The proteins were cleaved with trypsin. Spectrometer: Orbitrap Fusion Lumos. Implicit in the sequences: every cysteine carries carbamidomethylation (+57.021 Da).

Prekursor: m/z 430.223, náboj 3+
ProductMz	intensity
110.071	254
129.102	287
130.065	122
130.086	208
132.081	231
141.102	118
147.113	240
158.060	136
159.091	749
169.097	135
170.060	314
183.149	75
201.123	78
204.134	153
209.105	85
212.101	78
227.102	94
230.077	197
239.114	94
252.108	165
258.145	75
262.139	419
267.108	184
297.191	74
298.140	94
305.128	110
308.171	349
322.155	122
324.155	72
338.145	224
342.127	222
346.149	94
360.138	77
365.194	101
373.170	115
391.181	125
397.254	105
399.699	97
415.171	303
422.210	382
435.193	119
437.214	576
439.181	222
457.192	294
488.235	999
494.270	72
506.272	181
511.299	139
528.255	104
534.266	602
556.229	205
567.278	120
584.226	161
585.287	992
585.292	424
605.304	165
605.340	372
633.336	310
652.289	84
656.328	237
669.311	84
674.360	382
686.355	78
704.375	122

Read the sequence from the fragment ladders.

Precursor (3+) at m/z 430.223: neutral mass 1287.647 Da.

y ions in order from the C-terminus, measured from water plus a proton (19.018):
y1 147.113: +128.095 = K
y2 262.139: +115.026 = D
y3 391.181: +129.042 = E
y4 488.235: +97.054 = P
y5 585.287: +97.052 = P
y6 656.328: +71.041 = A
Intact peptide (MH+) less the final y ion: 632.33 = a stretch of undetermined residues

b series, reading in from the N-terminus, initial value a proton (1.007):
b 308.171: +307.164 = a stretch of undetermined residues
b 437.214: +129.043 = E
b 534.266: +97.052 = P
b 633.336: +99.070 = V
b 704.375: +71.039 = A

That gives {307.164}EPVAPPEDK; these steps do not settle the rest.

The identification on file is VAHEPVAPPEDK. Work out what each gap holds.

- VAH: calculated 307.164, observed 307.164
Calculated mass 1287.646 Da; observed 1287.647 Da.

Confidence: 99%
Peak annotations: y1 at 147.113, y2 at 262.139, y3 at 391.181, y4 at 488.235, y5 at 585.287, y6 at 656.328, b3 at 308.171, b4 at 437.214, b5 at 534.266, b6 at 633.336, b7 at 704.375, y1-H2O at 129.102, y1-NH3 at 130.086, y3-H2O at 373.170, y5-H2O at 567.278, b7-H2O at 686.355, a5 at 506.272, a6 at 605.340, internal-AP-CO at 141.102, internal-AP at 169.097, internal-AH at 209.105, internal-EP at 227.102, internal-HE-CO at 239.114, internal-HE at 267.108, internal-PPE at 324.155, internal-AHE at 338.145, internal-PED at 342.127, internal-PPED at 439.181, immonium H at 110.071